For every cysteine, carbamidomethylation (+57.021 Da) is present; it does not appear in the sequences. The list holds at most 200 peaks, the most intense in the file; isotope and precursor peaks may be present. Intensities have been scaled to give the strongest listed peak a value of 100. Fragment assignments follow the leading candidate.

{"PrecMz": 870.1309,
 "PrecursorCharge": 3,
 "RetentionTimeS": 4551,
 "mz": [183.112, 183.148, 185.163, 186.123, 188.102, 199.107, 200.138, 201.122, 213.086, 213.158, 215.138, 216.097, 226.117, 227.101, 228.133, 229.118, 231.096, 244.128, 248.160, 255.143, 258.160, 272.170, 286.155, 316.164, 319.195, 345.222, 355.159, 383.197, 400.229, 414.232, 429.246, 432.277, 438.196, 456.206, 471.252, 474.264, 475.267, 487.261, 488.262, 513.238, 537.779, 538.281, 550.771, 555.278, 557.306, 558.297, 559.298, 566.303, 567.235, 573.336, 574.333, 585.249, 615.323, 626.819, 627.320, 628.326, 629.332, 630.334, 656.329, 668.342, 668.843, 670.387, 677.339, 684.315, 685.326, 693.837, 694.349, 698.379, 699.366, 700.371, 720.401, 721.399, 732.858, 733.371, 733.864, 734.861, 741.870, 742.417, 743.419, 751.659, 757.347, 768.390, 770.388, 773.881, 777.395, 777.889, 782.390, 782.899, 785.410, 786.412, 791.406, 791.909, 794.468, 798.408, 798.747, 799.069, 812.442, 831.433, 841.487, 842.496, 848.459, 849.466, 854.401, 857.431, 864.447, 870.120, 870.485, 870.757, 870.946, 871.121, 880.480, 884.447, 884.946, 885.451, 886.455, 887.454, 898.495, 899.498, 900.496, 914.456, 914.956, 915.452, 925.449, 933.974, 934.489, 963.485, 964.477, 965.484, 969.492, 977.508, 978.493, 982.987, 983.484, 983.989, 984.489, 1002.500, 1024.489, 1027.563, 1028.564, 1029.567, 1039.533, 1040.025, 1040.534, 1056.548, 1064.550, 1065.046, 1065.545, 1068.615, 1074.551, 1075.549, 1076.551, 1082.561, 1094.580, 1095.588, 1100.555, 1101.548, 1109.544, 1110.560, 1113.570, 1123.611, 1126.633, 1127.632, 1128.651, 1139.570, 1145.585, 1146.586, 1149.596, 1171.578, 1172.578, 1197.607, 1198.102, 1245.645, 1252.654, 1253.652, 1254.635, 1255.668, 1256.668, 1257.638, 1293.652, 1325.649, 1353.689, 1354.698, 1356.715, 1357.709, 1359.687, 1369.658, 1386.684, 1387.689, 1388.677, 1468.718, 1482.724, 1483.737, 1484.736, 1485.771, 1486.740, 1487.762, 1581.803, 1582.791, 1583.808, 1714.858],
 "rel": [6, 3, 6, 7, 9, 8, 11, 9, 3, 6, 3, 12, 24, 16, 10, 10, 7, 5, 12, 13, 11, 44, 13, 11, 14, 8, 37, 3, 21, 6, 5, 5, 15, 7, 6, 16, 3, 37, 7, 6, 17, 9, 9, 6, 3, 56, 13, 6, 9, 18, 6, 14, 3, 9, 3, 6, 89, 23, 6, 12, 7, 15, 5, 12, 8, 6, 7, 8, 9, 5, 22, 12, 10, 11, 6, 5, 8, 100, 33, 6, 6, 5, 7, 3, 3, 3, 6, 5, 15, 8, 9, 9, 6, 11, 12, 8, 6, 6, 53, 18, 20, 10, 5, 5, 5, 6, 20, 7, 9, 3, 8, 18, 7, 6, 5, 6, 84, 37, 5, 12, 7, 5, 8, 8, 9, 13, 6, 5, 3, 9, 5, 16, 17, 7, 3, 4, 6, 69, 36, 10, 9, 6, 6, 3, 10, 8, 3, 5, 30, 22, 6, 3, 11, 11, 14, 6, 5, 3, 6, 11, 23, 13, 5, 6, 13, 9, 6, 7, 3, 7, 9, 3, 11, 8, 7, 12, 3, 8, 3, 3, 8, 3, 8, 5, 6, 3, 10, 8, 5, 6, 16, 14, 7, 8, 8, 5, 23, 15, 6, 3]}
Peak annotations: {"742.417": "y7", "629.332": "y6", "898.495": "b8", "1027.563": "y9", "558.297": "y5", "841.487": "y8", "272.170": "y2", "487.261": "y4", "355.159": "int PQE", "899.498": "b8 iso1", "1028.564": "y9 iso1", "743.419": "y7 iso1", "226.117": "int PQ", "1581.803": "b14", "1126.633": "y10", "630.334": "y6 iso1", "400.229": "y3", "884.447": "b15^2", "842.496": "y8 iso1", "1482.724": "b13", "785.410": "b7", "670.387": "a6", "585.249": "int PQETE", "1483.737": "b13 iso1", "255.143": "y2-NH3", "559.298": "y5 iso1", "286.155": "int VW", "1127.632": "y10 iso1", "684.315": "int PQETEV", "1255.668": "y11", "668.342": "b12-H2O^2", "216.097": "int SQ", "258.160": "int VW-CO", "1252.654": "b11", "798.408": "y14-H2O^2", "1123.611": "b10", "229.118": "b2", "732.858": "b13-H2O^2", "1029.567": "y9 iso2", "791.909": "b14^2 iso1", "791.406": "b14^2", "188.102": "int SQ-CO", "201.122": "a2", "626.819": "b11^2", "1253.652": "b11 iso1", "1353.689": "b12", "1485.771": "y13", "933.974": "b16^2", "786.412": "b7 iso1", "1356.715": "y12", "880.480": "b8-H2O", "741.870": "b13^2", "698.379": "b6", "456.206": "int PQET", "231.096": "int ET", "488.262": "y4 iso1", "884.946": "b15^2 iso1", "668.843": "b12-H2O^2 iso1", "1484.736": "b13 iso2", "885.451": "b15^2 iso2", "213.158": "int VL", "1468.718": "y13-NH3", "185.163": "int VL-CO", "782.390": "b14-H2O^2", "870.120": "p^3", "900.496": "b8 iso2", "864.447": "p-NH3^3", "768.390": "b7-NH3", "1357.709": "y12 iso1", "383.197": "y3-NH3", "1354.698": "b12 iso1", "213.086": "int ET-H2O", "1256.668": "y11 iso1", "627.320": "b11^2 iso1"}
Peptide call: IDLRAESLPQETEVWVLAASQPR 99%
Modified residues: none
Molecular formula: C115H186N32O37
Mass error: +2.0 ppm
Backbone bonds with an ion: 16 of 22
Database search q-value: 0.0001
Measured neutral mass: 2607.371 Da
Residues the ladder does not order: I1-D2, L3-E6, P9-Q10, P22-R23

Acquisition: Taxon: Moorella thermoacetica ATCC 39073. Conditions of this sample: strain: ATCC 39073; material: spores; treatment: sporulation at 55 °C; medium: meat liver agar; extract: total spore protein extract. The proteins underwent trypsin digestion. Which instrument and fragmentation? Exactive Plus and HCD.